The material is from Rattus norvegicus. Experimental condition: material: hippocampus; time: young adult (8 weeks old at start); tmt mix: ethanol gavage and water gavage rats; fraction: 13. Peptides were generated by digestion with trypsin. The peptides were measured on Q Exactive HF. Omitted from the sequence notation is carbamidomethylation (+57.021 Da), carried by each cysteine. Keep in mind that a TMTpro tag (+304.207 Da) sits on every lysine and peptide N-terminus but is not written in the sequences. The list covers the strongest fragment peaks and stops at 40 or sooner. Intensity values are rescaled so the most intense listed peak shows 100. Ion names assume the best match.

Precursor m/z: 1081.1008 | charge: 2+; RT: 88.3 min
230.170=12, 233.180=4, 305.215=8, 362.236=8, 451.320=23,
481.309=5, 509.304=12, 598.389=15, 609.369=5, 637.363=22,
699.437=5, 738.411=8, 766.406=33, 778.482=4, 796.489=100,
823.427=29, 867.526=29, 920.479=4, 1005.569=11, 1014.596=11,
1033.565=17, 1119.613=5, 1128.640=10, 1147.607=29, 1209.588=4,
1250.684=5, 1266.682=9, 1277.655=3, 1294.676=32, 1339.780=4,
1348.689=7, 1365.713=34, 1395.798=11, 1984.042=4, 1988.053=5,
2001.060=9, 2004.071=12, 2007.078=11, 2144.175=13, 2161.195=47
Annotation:
451.320,y1
598.389,y2
699.437,y3
796.489,y4
867.526,y5
1014.596,y6
1128.640,y7
1395.798,y10
362.236,b1
509.304,b2
637.363,b3
766.406,b4
823.427,b5
920.479,b6
1033.565,b7
1147.607,b8
1294.676,b9
1365.713,b10
778.482,y4-H2O
1277.655,b9-NH3
1348.689,b10-NH3
481.309,a2
609.369,a3
738.411,a4
1005.569,a7
1119.613,a8
1266.682,a9
2161.195,p
305.215,intact tag
Call: GFQEGPLNFAPTFK
Certainty: high
Competing matches: nothing close
Mods: only the fixed ones; Elemental formula: C90[13C]14H155N19[15N]4O26; Calculated mass: 2160.1865 Da; Precursor mass error: +0.3 ppm; Intensity explained: 87%; Bond coverage: 13 of 13; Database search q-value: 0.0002; From protein: Phosphatidylinositol 4,5-bisphosphate 5-phosphatase A (Inpp5j, Q9JMC1); Residues: 641-654; Organism: Rattus norvegicus; Order not fixed by the main ion series: none